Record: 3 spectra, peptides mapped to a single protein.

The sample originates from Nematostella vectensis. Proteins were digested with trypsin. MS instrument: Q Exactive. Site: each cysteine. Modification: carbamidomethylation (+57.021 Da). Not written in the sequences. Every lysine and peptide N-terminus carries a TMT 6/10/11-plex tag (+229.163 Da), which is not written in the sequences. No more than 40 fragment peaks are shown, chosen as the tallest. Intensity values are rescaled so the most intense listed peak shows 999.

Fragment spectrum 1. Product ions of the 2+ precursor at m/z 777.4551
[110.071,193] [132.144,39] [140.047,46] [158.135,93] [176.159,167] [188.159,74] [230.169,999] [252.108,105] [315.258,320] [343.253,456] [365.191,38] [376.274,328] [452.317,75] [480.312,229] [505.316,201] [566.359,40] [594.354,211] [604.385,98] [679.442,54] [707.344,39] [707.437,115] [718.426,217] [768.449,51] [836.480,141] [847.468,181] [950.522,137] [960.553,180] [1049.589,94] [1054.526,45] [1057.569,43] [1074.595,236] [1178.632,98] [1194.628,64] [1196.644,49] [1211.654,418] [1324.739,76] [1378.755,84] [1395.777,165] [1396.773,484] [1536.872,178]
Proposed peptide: IHNLENVEK
Match probability: 99%
Interpreted peaks: 110.071 [Imm-H]; 230.169 [intact tag]; 252.108 [internal HN]; 315.258 [a1]; 343.253 [b1]; 365.191 [internal HNL]; 376.274 [y1]; 452.317 [a2]; 480.312 [b2]; 505.316 [y2]; 566.359 [a3]; 594.354 [b3]; 604.385 [y3]; 679.442 [a4]; 707.437 [b4]; 718.426 [y4]; 768.449 [prec-H2O++]; 836.480 [b5]; 847.468 [y5]; 950.522 [b6]; 960.553 [y6]; 1049.589 [b7]; 1057.569 [y7-NH3]; 1074.595 [y7]; 1178.632 [b8]; 1194.628 [y8-NH3]; 1211.654 [y8]

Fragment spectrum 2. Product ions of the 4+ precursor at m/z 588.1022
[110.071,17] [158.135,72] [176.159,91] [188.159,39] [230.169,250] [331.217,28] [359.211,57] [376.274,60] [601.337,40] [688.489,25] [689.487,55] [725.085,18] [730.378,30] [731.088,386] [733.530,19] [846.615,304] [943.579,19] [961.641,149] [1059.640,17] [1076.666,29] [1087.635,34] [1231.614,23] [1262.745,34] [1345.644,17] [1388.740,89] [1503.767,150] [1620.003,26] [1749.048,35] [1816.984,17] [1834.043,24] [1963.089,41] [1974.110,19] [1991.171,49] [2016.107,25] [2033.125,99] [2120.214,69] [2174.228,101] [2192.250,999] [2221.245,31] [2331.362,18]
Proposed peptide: ELEEKWDDLKK
Match probability: 99%
Interpreted peaks: 230.169 [intact tag]; 331.217 [a1]; 359.211 [b1]; 376.274 [y1]; 601.337 [b3]; 730.378 [b4]; 733.530 [y2]; 846.615 [y3]; 961.641 [y4]; 1059.640 [y5-NH3]; 1076.666 [y5]; 1087.635 [b5]; 1262.745 [y6]; 1388.740 [b7]; 1503.767 [b8]; 1620.003 [y7]; 1749.048 [y8]; 1974.110 [b10]; 1991.171 [y10]

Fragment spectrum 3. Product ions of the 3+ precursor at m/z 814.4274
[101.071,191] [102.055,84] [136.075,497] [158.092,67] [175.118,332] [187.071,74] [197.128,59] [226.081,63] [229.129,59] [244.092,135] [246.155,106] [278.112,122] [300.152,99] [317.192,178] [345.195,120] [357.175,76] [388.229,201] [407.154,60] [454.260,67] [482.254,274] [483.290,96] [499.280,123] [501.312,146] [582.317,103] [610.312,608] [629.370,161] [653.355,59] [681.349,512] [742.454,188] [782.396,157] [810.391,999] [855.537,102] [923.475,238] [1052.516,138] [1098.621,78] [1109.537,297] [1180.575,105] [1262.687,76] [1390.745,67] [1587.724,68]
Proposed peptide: DHQAELEGAYNELLQLAAAR
Match probability: 99%
Interpreted peaks: 101.071 [Imm-Q]; 102.055 [Imm-E]; 136.075 [Imm-Y]; 158.092 [y1-NH3]; 175.118 [y1]; 187.071 [internal EG]; 226.081 [internal NE-H2O]; 229.129 [y2-NH3]; 244.092 [internal NE]; 246.155 [y2]; 278.112 [internal YN]; 300.152 [internal LEG]; 317.192 [y3]; 345.195 [b1]; 357.175 [internal NEL]; 388.229 [y4]; 407.154 [internal YNE]; 454.260 [a2]; 482.254 [b2]; 501.312 [y5]; 582.317 [a3]; 610.312 [b3]; 629.370 [y6]; 653.355 [a4]; 681.349 [b4]; 742.454 [y7]; 782.396 [a5]; 810.391 [b5]; 855.537 [y8]; 923.475 [b6]; 1052.516 [b7]; 1098.621 [y10]; 1109.537 [b8]; 1180.575 [b9]

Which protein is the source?
Spectrin beta chain (NEMVEDRAFT_v1g165235, A7S1C0).